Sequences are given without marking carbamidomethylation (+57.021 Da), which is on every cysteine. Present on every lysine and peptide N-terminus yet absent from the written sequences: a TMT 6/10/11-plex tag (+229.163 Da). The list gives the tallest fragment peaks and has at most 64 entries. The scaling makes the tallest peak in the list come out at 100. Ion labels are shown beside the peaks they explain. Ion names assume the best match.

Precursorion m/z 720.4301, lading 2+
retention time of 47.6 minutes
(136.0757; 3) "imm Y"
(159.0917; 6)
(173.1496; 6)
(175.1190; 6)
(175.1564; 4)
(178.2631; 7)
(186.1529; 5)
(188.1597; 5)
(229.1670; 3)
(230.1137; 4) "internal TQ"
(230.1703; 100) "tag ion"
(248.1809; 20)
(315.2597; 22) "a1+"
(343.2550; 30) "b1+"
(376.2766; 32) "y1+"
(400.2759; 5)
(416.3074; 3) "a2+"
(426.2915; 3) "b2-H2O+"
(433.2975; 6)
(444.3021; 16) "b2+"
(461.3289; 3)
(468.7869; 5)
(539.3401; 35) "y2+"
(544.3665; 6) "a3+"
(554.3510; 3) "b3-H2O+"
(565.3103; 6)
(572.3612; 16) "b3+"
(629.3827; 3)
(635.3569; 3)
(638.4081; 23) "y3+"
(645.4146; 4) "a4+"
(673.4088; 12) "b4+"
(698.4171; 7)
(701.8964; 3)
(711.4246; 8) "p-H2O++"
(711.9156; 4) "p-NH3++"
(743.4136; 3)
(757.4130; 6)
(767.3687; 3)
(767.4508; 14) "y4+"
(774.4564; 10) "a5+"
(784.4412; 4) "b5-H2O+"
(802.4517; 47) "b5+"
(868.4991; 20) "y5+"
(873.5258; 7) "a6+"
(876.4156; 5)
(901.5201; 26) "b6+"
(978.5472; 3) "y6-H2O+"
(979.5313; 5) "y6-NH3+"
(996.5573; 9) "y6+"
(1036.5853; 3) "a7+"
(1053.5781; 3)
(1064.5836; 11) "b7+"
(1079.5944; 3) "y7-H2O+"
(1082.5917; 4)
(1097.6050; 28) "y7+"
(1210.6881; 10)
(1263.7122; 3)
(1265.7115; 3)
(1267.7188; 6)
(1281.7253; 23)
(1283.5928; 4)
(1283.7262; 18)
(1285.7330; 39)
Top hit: LTQTEVYK
Conf.: 99%
Mods: only the fixed ones
Molecular formula: C60[13C]8H112N12[15N]2O19
Calculated monoisotopic mass: 1438.8437 Da
Error: +1.3 ppm
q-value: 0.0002
Stretches of unproven order: none

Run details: Source organism: Cricetulus griseus. Sample conditions: tmt channels: CHO-K1-IgG cells, CHL-YN-IgG cells, lung tissue (triplicates); fraction: 12. Proteins were digested with trypsin. The spectra come from Orbitrap Fusion Lumos, and fragmentation was by HCD.